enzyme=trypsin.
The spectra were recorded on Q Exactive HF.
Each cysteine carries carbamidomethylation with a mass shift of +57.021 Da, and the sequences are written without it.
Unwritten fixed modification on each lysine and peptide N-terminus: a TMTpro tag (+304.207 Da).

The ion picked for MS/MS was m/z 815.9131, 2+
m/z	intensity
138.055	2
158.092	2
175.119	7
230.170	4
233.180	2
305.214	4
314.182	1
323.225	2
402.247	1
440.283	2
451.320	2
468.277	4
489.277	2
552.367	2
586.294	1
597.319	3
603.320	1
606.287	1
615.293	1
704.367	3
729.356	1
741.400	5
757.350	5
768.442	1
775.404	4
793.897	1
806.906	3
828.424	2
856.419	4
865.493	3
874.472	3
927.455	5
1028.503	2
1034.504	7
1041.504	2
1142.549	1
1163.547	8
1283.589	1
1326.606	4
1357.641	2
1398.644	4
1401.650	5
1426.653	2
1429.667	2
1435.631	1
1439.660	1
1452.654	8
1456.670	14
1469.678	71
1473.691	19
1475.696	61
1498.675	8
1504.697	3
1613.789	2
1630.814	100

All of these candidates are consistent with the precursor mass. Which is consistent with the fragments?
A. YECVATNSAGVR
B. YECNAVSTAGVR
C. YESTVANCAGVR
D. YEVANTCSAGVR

Answer A: YECVATNSAGVR.

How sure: 99%
Peaks accounted for:
158.09	y1-NH3
175.12	y1
305.21	whole tag
314.18	y3-NH3
402.25	y4
440.28	a1
468.28	b1
489.28	y5
586.29	y6-NH3
597.32	b2
603.32	y6
704.37	y7
729.36	a3
757.35	b3
775.40	y8
806.91	p-H2O^2+
828.42	a4
856.42	b4
874.47	y9
927.46	b5
1028.50	b6
1034.50	y10
1142.55	b7
1163.55	y11
1283.59	b9-NH3
1357.64	b10
1630.81	p